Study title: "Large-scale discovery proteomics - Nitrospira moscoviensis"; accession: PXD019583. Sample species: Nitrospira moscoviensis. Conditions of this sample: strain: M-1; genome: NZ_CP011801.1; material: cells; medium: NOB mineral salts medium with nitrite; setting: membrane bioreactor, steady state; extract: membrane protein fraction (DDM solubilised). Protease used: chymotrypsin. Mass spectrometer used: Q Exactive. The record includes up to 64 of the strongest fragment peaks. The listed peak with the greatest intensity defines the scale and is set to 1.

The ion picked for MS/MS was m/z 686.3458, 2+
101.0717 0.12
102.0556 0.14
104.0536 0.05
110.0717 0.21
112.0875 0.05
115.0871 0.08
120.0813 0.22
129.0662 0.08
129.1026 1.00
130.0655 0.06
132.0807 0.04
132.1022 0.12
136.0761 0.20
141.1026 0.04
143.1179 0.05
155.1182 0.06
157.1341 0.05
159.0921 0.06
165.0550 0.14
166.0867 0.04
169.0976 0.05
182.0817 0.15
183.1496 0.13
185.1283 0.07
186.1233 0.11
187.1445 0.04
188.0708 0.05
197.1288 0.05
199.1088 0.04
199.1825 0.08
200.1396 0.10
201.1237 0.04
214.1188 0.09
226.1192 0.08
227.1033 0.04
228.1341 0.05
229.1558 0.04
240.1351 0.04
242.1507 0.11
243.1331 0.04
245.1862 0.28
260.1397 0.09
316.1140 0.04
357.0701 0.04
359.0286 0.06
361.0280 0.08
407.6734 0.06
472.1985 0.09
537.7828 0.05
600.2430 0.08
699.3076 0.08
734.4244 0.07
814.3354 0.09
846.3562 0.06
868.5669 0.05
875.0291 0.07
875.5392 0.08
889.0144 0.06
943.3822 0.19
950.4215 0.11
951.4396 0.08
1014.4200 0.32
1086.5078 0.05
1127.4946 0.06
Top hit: M(ox)VTHDVDEAILL (prob. 0.98)
Molecular formula: C59H98N14O21S
Calculated mass: 1370.6752 Da
Precursor error: +1.4 ppm
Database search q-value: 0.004
Protein: ABC transporter, ATP-binding protein NrtD (NITMOv2_1273, A0A0K2G9Q5)
Residues: 194-205
Stretches of unproven order: M1-D5
Fragment assignments: 102.0556 (imm(E)) | 104.0536 (imm(M)) | 110.0717 (imm(H)) | 132.1022 (y1) | 245.1862 (y2) | 316.1140 (DEA internal) | 407.6734 (b7²⁺) | 472.1985 (b8²⁺) | 600.2430 (b5) | 699.3076 (b6) | 814.3354 (b7) | 943.3822 (b8) | 950.4215 (b9-CH4SO) | 1014.4200 (b9) | 1127.4946 (b10)